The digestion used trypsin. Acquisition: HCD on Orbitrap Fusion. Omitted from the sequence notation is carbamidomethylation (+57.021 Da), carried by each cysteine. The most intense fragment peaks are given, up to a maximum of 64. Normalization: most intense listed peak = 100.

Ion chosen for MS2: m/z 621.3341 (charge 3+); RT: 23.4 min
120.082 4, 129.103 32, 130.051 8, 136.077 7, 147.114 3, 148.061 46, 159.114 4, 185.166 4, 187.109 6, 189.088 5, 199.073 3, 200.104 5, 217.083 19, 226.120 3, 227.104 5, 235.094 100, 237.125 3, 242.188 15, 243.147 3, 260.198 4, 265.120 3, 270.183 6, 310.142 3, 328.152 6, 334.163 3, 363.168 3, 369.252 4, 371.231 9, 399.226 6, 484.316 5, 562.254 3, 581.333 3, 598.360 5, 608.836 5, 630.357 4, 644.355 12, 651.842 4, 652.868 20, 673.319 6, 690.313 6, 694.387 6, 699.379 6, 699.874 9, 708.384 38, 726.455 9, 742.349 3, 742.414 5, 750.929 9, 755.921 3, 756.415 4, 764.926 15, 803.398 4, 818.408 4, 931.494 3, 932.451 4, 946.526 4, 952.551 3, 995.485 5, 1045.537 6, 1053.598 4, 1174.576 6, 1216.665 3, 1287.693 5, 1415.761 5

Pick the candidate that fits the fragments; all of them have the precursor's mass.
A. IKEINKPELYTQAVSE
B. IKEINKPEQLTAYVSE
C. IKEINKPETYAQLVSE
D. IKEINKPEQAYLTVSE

C fits best.

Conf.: confident, 99%
Peaks accounted for: 148.061: y1 | 235.094: y2 | 334.163: y3 | 242.188: b2 | 371.231: b3 | 484.316: b4 | 598.360: b5 | 726.455: b6 | 952.551: b8 | 1053.598: b9 | 1216.665: b10 | 608.836: b10²⁺ | 1287.693: b11 | 644.355: b11²⁺ | 1415.761: b12 | 708.384: b12²⁺ | 764.926: b13²⁺ | 130.051: y1-H2O | 217.083: y2-H2O | 581.333: b5-NH3 | 699.379: b12-H2O²⁺ | 699.874: b12-NH3²⁺ | 755.921: b13-H2O²⁺ | 756.415: b13-NH3²⁺ | 159.114: internal VS-CO | 187.109: internal VS | 200.104: internal AQ | 227.104: internal PE | 237.125: internal TY-CO | 243.147: internal NK | 265.120: internal TY | 310.142: internal PET-H2O | 328.152: internal PET | 363.168: internal YAQ | 562.254: internal PETYA | 690.313: internal PETYAQ | 136.077: imm(Y)